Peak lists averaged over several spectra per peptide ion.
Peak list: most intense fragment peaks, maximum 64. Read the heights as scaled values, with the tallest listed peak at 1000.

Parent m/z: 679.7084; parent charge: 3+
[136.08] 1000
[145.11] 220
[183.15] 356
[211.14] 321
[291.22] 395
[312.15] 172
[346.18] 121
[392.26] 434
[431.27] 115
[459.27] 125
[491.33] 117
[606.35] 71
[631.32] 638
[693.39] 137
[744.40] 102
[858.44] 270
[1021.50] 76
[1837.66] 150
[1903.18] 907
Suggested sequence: (+144.10)-SGGLGDLNYPLISDVTK(+144.10) 0.99
Modified residues: an iTRAQ 4-plex tag on the N-terminus and an iTRAQ 4-plex tag on K17
Chemical formula: C85[13C]6H149N21[15N]2O29
Protein's organism: Arabidopsis thaliana
Order not shown by the fragments: S1-G3, G5-D6, P10-I12
Fragment annotation:
136.08,imm Y
145.11,whole tag
183.15,internal PL-CO
211.14,internal PL
291.22,y1
346.18,b3
392.26,y2
431.27,a4
459.27,b4
491.33,y3
606.35,y4
631.32,b6
693.39,y5
744.40,b7
858.44,b8
1021.50,b9

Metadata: The material is from Arabidopsis thaliana. Dissociation method: HCD.